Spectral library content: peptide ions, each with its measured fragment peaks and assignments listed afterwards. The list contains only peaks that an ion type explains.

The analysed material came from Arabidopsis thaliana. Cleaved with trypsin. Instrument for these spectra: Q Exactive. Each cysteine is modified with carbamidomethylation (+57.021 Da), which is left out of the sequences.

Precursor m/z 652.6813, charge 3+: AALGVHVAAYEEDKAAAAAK
129.103	100	y1-H2O
130.087	46	y1-NH3
136.077	60	imm. Y
143.082	31	b2
147.114	68	y1
171.115	8	internal LG
209.141	30	internal VH-CO
218.151	36	y2
237.136	42	internal VH
242.152	9	internal ALG
285.159	9	internal AAAA
289.189	8	y3
294.158	20	internal GVH
313.189	23	b4
315.703	9	y7^2
360.228	10	y4
373.217	10	y8^2
393.228	8	internal GVHV
407.243	10	internal LGVH
428.734	10	y9-H2O^2
431.263	24	y5
437.735	7	y9^2
493.254	8	y10-H2O^2
502.303	52	y6
549.318	27	b6
567.630	9	y17^3
605.321	12	y18^3
605.653	18	y18^3+i
619.310	7	y12^2
630.399	20	y7
648.387	29	b7
654.827	30	y13^2
704.361	24	y14^2
719.416	24	b8
745.418	25	y8
772.896	44	y15^2
790.462	41	b9
850.935	25	y17^2
851.437	29	y17^2+i
856.458	8	y9-H2O
874.469	37	y9
953.528	21	b10
985.509	9	y10-H2O
1003.497	22	y10
1166.561	10	y11
1237.604	11	y12
1308.641	38	y13
Confidence: 99%

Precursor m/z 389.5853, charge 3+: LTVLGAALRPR
129.067	3	internal GA
143.117	3	internal LG-CO
171.114	7	internal LG
173.129	36	internal TV-CO
175.120	13	y1
183.114	7	internal TV-H2O
185.166	27	internal VL-CO
187.145	35	a2
197.129	16	b2-H2O
200.104	3	internal GAA
201.124	18	internal TV
213.161	7	internal VL
215.140	16	b2
242.151	4	internal LGA
255.146	4	y2-NH3
270.182	5	internal VLG
272.173	16	y2
296.198	9	b3-H2O
306.703	3	y5^2
313.188	4	internal LGAA
342.221	6	y6^2
370.732	52	y7^2
411.248	6	y3-NH3
418.763	3	y8-NH3^2
427.274	100	y8^2
476.808	88	y9^2
518.329	4	y10-H2O^2
524.333	10	y4-NH3
527.333	57	y10^2
541.359	6	y4
595.370	14	y5-NH3
612.398	8	y5
666.409	8	y6-NH3
683.435	7	y6
723.430	41	y7-NH3
740.456	40	y7
836.515	15	y8-NH3
853.541	18	y8
Confidence: 99%

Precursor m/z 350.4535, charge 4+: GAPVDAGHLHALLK
129.067	57	b2
129.103	92	y1-H2O
130.087	92	y1-NH3
147.114	100	y1
242.187	14	y2-H2O
260.198	60	y2
266.127	7	internal AGH
312.156	33	internal PVD
318.440	18	y12^4
318.691	19	y12^4+i
322.190	33	internal LHA
373.284	25	y3
381.153	25	internal DAGH
416.267	21	y7^2
435.274	28	internal LHAL
444.321	26	y4
444.778	29	y8^2
480.294	32	y9^2
537.809	46	y10^2
577.274	19	internal PVDAGH
581.379	38	y5
694.466	29	y6
Confidence: 99%

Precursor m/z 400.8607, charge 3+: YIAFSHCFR
120.082	53	imm. F
136.076	100	imm. Y
157.134	11	internal IA-CO
158.093	9	y1-NH3
175.120	34	y1
185.129	7	internal IA
191.119	24	internal AF-CO
197.105	2	internal SH-CO
219.114	7	internal AF
225.099	9	internal SH
249.161	39	a2
310.143	25	y4^2
322.190	7	y2
344.655	6	y5-H2O^2
353.660	20	y5^2
385.130	2	internal SHC
427.193	10	y6^2
462.713	8	y7^2
465.194	3	y3-NH3
482.219	30	y3
619.278	21	y4
706.312	44	y5
853.377	8	y6
924.426	3	y7
Confidence: 99%